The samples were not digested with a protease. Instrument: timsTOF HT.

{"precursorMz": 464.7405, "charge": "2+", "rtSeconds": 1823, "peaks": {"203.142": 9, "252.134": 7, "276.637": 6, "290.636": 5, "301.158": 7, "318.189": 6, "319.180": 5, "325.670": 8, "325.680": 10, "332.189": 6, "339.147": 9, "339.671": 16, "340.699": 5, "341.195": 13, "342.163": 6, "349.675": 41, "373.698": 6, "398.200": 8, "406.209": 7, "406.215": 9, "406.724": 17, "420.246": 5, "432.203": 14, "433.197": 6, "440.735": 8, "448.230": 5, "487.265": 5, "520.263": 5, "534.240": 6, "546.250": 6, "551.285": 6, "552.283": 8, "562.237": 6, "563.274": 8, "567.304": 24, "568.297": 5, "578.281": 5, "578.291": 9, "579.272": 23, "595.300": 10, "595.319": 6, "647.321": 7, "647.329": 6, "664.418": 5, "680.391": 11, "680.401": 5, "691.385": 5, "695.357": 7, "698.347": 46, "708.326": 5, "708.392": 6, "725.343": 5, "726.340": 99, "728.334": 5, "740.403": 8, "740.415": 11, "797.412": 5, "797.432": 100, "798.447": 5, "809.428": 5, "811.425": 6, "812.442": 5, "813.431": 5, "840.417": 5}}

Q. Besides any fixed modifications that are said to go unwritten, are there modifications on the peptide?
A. Nope.

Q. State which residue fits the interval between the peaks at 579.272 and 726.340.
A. The peaks are 147.068 apart, matching phenylalanine (F) with residue mass 147.068.

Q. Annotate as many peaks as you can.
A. y2 at 203.14; b4 at 432.20; int. GSRF at 448.23; b5 at 579.27; a6 at 698.35; b6-H2O at 708.33; b6 at 726.34; y7 at 797.43

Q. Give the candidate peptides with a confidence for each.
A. MGSRFFLA, probability 0.99

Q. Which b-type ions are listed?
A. b4, b5 and b6.

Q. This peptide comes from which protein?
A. Apolipoprotein C-II (Apoc2, Q05020), residues 1 to 8.